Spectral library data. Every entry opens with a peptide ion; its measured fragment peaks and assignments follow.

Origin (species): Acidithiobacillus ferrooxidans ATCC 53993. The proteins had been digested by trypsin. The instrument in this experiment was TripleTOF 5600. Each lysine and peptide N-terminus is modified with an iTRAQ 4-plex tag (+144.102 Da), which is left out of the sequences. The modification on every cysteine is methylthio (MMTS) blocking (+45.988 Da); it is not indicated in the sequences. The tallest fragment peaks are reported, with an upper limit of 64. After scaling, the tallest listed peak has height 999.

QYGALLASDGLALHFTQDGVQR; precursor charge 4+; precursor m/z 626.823
110.072	124	Imm-H
120.079	286	Imm-F
136.075	79	Imm-Y
145.107	129	intact tag
175.119	109	y1+
246.155	81	?
257.136	81	?
260.089	111	int(SDG)
273.169	152	b1+
285.138	124	?
286.147	122	y2-NH3+
291.215	159	?
343.174	74	?
345.207	106	?
355.160	73	?
388.267	355	?
428.261	158	?
436.228	73	b2+
444.217	98	?
446.272	157	?
459.266	394	y4+
461.248	101	?
487.312	93	?
493.247	381	b3+
499.308	97	?
501.285	76	?
515.273	89	?
527.327	126	?
536.286	238	?
545.343	191	?
560.296	73	?
564.283	999	b4+
571.361	110	?
574.303	103	y5+
616.376	146	?
617.342	327	?
629.300	77	?
643.371	73	?
649.385	110	?
677.370	615	b5+
685.366	128	?
702.377	175	?
730.413	502	?
731.427	157	?
745.451	108	?
773.470	89	?
790.453	114	b6+
803.401	323	y7+
859.480	171	?
877.489	140	?
930.502	72	b8-H2O+
931.498	133	b8-NH3+
947.556	74	?
950.469	416	y8+
1001.557	94	?
1046.625	84	?
1070.520	115	y9-NH3+
1087.524	391	y9+
1087.586	88	?
1145.673	83	?
1148.644	93	?
1200.634	115	y10+
1271.675	100	?
1292.724	79	?
Assignment confidence: 0.98

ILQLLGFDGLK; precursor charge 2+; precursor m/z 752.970
110.070	163	?
120.081	284	Imm-F
145.111	553	intact tag
228.158	237	?
230.197	200	a1+
258.194	334	b1+
291.214	769	y1+
302.164	132	?
343.234	121	?
371.272	146	b2+
372.269	134	?
388.289	319	?
402.223	130	?
404.302	190	y2+
405.286	164	?
444.261	121	?
445.257	141	?
450.215	125	?
461.321	999	y3+
471.320	145	?
472.305	179	?
491.258	142	?
499.329	461	b3+
500.323	456	?
512.251	121	?
516.295	126	?
519.304	186	?
559.280	150	?
572.320	265	?
576.345	158	y4+
577.332	171	?
584.396	169	?
612.418	234	b4+
622.342	126	?
672.354	125	?
686.381	192	?
701.399	123	?
724.427	127	?
725.463	193	?
731.383	132	?
737.406	127	?
762.417	131	y6-H2O+
772.415	157	?
780.440	435	y6+
781.436	617	?
803.364	180	?
805.399	257	?
830.446	203	?
832.415	124	?
893.536	256	y7+
894.526	588	?
905.439	189	?
988.544	125	?
1006.602	519	y8+
1017.508	218	?
1045.582	126	?
1116.594	126	?
1118.657	177	?
1135.620	192	?
1135.714	177	?
1205.576	128	?
1248.756	258	?
1361.844	357	?
1505.958	525	?
Assignment confidence: 0.99

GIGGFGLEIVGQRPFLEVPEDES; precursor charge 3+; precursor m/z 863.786
110.071	126	?
174.138	153	a1+
199.109	290	int(PE-CO)
202.133	212	b1+
217.081	260	y2-H2O+
227.101	370	int(PE)
245.076	231	int(ED)
270.143	118	?
287.219	317	a2+
315.214	246	b2+
342.131	863	int(PED)
372.236	285	b3+
429.261	388	b4+
443.177	273	?
471.173	366	int(PEDE)
487.260	143	?
548.334	357	a5+
558.214	224	?
576.209	679	y5+
576.327	288	b5+
631.350	125	?
633.348	716	b6+
675.281	124	y6+
718.441	206	a7+
746.430	441	b7+
800.442	164	?
811.418	139	?
828.441	323	?
875.474	925	b8+
879.519	149	?
883.524	134	?
899.511	302	?
927.509	360	?
944.030	254	?
958.038	999	b17++
988.569	388	b9+
1007.560	225	b18++
1012.594	222	?
1034.600	193	?
1040.590	232	?
1087.628	207	b10+
1141.636	206	?
1169.647	201	?
1181.652	202	?
1254.716	116	?
1268.645	134	?
1282.716	120	?
1311.758	219	?
1339.746	193	?
1410.845	148	?
1428.821	165	b13+
1443.840	138	?
1502.754	125	?
1543.848	156	?
1572.864	249	?
1600.859	346	?
1644.944	154	a15+
1671.941	203	?
1672.927	268	b15+
1713.952	152	?
1742.960	167	?
1770.941	197	?
1786.012	315	b16+
1896.034	139	?
Assignment confidence: 0.99